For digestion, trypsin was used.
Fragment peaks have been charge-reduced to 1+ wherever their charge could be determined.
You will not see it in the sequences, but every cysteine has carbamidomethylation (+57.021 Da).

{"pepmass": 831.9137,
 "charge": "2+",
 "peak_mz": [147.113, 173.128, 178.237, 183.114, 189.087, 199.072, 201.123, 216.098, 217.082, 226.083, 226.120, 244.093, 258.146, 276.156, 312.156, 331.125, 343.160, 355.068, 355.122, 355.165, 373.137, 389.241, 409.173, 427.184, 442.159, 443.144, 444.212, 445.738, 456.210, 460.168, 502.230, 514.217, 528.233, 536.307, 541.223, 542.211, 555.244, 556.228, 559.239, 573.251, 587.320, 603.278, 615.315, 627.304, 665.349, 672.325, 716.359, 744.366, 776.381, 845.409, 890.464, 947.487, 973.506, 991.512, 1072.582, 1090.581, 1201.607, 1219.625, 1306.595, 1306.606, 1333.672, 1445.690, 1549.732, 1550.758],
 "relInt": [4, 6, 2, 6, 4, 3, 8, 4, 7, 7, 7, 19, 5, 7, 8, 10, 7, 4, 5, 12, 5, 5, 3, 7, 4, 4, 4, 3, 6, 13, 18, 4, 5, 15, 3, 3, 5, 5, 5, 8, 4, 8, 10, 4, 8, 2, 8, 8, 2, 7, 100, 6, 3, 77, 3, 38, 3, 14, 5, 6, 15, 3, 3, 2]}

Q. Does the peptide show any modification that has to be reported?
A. No.

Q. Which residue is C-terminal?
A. K, that is, lysine.

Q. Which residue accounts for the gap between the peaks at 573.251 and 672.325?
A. A residue mass of 99.068, that of valine (V), matches the observed gap of 99.074.

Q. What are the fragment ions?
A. {"y1 +K": 147.11, "y2 +E": 276.16, "y3 +I": 389.24, "y4 +F": 536.31, "y5 +E": 665.35, "y7 +PQ": 890.46, "y7 2+": 445.74, "y8 +T": 991.51, "y9 +V": 1090.58, "y10 +E": 1219.63, "y11 +N": 1333.67, "y13 +SE": 1549.73, "b2 +IS": 201.12, "b4 +EN": 444.21, "b5 +E": 573.25, "b6 +V": 672.33, "y2-H2O": 258.15, "y6-NH3": 776.38, "y8-H2O": 973.51, "y9-H2O": 1072.58, "y10-H2O": 1201.61, "y12-NH3": 1445.69, "b2-H2O": 183.11, "b3-H2O": 312.16, "b4-NH3": 427.18, "b5-H2O": 555.24, "b5-NH3": 556.23, "a2": 173.13, "int SE-CO": 189.09, "int SE-H2O": 199.07, "int EN-CO": 216.10, "int SE": 217.08, "int EN-H2O": 226.08, "int PQ": 226.12, "int EN": 244.09, "int SEN": 331.13, "int NEV": 343.16, "int PQE": 355.17, "int ENE": 373.14, "int TPQE": 456.21, "int SENE": 460.17, "int PQEF": 502.23, "int PQEFI": 615.32}

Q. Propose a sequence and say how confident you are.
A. ISENEVTPQEFIEK - 99%

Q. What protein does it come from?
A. Bifunctional arginine demethylase and lysyl-hydroxylase PSR (LOC113501895, A0A7E5WFT0, Trichoplusia ni), residues 54 to 67.

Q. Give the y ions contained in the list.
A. y1, y2, y3, y4, y5, y7, y8, y9, y10, y11 and y13.